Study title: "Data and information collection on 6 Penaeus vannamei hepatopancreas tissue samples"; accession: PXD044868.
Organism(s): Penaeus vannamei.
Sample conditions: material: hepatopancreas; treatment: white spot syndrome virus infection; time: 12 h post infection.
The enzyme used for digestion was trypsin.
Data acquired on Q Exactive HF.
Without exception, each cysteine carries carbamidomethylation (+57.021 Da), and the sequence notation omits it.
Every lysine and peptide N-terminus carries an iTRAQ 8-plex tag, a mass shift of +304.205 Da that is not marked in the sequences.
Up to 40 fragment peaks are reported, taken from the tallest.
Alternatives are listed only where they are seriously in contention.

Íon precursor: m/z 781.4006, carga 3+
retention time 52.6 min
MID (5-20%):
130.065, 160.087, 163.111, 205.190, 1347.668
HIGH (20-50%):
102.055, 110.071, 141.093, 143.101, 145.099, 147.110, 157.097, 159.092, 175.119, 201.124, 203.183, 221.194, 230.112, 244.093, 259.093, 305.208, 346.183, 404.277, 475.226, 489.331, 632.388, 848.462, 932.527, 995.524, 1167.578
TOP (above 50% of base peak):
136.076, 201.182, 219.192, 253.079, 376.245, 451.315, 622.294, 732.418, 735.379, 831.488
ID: AIGGEVTQDGDFLIFEGNR
Posterior probability: 0.99
Formula: C96[13C]7H160N27[15N]O34
Calculated mass: 2341.1857 Da
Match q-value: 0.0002
Measured neutral mass: 2341.180 Da
Order not shown by the fragments: G3-E5, Q8-D9, G10-D11, G17-N18
Fragment ions:
y1+ +R: 175.119
y3+ +GN: 346.183
y4+ +E: 475.226
y5+ +F: 622.294
y6+ +I: 735.379
y7+ +L: 848.462
y8+ +F: 995.524
y10+ +GD: 1167.578
b1+ +A: 376.245
b2+ +I: 489.331
b5+ +GGE: 732.418
b6+ +V: 831.488
b7+ +T: 932.527
b11+: 1347.668
internal-VT: 201.124
internal-TQ: 230.112
internal-QD: 244.093
immonium E: 102.055